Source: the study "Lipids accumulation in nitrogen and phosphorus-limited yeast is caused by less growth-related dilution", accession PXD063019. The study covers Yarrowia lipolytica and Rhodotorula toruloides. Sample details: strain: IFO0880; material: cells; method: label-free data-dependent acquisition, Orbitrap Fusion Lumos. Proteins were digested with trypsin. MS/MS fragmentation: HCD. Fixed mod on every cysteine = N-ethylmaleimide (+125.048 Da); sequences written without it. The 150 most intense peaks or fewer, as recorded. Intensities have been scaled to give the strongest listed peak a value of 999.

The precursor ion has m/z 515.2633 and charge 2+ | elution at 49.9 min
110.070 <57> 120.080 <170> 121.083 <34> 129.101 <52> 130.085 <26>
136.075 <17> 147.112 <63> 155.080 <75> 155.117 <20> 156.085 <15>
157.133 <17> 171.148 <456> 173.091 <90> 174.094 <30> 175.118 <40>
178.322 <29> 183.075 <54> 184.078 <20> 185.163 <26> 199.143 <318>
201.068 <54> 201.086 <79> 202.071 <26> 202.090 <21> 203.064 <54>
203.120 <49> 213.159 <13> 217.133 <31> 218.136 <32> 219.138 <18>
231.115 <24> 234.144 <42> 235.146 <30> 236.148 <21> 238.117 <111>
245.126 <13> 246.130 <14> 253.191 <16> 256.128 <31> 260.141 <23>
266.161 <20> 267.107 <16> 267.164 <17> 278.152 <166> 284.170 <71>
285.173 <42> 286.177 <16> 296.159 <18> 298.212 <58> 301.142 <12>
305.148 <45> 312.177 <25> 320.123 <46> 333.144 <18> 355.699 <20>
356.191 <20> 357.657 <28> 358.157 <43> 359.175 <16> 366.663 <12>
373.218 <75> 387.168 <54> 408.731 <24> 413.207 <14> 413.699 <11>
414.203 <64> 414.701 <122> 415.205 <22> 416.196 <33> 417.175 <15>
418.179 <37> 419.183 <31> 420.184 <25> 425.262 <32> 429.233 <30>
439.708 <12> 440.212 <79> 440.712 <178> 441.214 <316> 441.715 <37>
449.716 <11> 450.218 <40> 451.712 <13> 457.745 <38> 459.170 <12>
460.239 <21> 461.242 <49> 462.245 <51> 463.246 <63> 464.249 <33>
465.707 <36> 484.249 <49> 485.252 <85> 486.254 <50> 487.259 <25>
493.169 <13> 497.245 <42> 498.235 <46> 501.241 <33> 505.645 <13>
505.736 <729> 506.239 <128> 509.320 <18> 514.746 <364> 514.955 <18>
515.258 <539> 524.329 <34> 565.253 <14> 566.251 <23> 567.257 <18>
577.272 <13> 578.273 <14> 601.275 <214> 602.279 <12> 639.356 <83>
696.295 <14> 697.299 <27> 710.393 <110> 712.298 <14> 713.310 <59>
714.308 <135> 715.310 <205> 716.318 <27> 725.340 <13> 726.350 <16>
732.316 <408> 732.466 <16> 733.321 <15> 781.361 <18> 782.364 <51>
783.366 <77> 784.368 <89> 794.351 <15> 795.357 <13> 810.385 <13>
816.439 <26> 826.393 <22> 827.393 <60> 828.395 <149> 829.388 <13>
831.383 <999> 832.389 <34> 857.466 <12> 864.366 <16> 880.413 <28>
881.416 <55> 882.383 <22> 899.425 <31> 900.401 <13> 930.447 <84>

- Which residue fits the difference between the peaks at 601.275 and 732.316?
  It works out to 131.041, which fits methionine (M) (residue mass 131.040).

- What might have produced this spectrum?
  VVVMCPTR
ID confidence: 0.99
Lower-ranked matches: -

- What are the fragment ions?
  175.12 → y1
373.22 → y3
601.28 → y4
301.14 → y4^2
732.32 → y5
366.66 → y5^2
831.38 → y6
416.20 → y6^2
930.45 → y7
199.14 → b2
298.21 → b3
356.19 → y3-NH3
714.31 → y5-H2O
357.66 → y5-H2O^2
171.15 → a2
459.17 → int. VMC
602.28 → y4 13C
733.32 → y5 13C
832.39 → y6 13C

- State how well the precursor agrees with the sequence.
  Expected m/z 515.2646; deviation -2.6 ppm.

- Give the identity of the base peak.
  That peak, m/z 831.383, is y6: the last 6 residues (VMCPTR), charge 1+.

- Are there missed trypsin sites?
  It has none.